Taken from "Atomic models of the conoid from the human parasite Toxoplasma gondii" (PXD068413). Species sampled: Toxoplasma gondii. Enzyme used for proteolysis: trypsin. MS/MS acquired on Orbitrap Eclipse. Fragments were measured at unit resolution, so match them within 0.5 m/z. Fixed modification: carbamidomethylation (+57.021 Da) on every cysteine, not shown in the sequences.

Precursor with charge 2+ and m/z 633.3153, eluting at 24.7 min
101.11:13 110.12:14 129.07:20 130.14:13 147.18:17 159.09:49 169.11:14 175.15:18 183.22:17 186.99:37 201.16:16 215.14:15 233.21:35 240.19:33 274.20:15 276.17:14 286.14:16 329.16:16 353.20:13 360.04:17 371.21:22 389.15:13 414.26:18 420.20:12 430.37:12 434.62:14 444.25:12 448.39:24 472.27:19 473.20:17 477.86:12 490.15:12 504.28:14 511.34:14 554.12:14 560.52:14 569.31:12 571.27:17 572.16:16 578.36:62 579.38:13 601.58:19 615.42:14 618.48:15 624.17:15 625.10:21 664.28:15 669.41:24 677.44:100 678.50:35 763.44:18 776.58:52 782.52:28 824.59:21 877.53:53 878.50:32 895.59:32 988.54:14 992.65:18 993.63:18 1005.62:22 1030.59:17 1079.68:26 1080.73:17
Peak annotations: 147.18 y1 +K | 578.36 y6 | 677.44 y7 +V | 776.58 y8 +V | 877.53 y9 +T | 992.65 y10 +D | 1079.68 y11 +S | 186.99 b2 +DA | 274.20 b3 +S | 389.15 b4 +D | 490.15 b5 +T | 129.07 y1-H2O | 504.28 y5-NH3 | 169.11 b2-H2O | 371.21 b4-H2O | 472.27 b5-H2O | 571.27 b6-H2O | 159.09 a2 | 579.38 y6 iso1 | 678.50 y7 iso1 | 878.50 y9 iso1 | 1080.73 y11 iso1
Leading candidate: DASDTVVGSSTVK
Match probability: 99%
Other contenders: nothing close
PTMs: none
Molecular formula: C51H88N14O23
Calculated mass: 1264.6147 Da
Error: +1.1 ppm
Intensity explained: 47%
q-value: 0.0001
Protein match: Transporter, major facilitator family protein (TGME49_235150, A0A125YY02)
Residues: 156-168
Protein's organism: Toxoplasma gondii
Measured neutral mass: 1264.616 Da
Stretches of unproven order: D1-A2, G8-V12